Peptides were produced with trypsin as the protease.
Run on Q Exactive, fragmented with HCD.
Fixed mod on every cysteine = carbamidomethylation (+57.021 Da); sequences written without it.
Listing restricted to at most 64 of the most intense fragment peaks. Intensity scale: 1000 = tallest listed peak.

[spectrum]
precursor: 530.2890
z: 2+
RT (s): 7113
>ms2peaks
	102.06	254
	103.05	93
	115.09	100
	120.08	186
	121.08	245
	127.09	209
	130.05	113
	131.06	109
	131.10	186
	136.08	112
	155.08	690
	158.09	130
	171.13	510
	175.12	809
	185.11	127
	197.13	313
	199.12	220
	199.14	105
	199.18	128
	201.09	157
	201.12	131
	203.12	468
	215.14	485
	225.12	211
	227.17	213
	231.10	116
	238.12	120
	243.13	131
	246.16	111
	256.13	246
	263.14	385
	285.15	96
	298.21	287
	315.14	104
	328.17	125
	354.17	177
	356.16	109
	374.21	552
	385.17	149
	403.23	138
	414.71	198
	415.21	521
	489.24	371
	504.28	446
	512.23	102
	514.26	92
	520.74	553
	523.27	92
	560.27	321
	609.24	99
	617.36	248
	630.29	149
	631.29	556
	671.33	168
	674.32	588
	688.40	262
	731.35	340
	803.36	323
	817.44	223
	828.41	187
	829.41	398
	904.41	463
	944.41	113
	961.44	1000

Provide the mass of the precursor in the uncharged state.
Neutral mass = 2 × (m/z − 1.00728) = 1058.563 Da.

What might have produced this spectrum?
ELEALTLDR - confident

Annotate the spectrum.
  102.06 a1+
  158.09 y1-NH3+
  175.12 y1+
  215.14 a2+
  225.12 b2-H2O+
  243.13 b2+
  354.17 b3-H2O+
  403.23 y3+
  504.28 y4+
  617.36 y5+
  688.40 y6+
  817.44 y7+

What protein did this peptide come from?
argininosuccinate synthase (LOC112286250, A0A2K1LAQ9), residues 369 to 377.